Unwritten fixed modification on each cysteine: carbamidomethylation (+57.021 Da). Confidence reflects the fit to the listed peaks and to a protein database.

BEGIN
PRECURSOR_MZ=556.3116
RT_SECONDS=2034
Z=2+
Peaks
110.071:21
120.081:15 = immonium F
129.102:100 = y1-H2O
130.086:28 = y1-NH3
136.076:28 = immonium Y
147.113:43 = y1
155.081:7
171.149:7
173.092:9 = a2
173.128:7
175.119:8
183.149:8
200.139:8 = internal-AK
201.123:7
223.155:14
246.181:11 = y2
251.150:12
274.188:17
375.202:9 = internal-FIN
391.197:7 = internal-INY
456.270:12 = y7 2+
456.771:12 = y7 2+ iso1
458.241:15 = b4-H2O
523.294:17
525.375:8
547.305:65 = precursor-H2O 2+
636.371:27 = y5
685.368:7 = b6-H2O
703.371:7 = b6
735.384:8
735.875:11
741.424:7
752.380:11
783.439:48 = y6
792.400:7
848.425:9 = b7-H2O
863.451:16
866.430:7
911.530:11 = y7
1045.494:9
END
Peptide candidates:
#1 EAKFINYVK, 99%
Formula: C53H82N12O14
Monoisotopic mass: 1110.6073 Da
Matched intensity: 69%
Species: Homo sapiens

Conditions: Species sampled: Homo sapiens. The peptide ions were fragmented by HCD.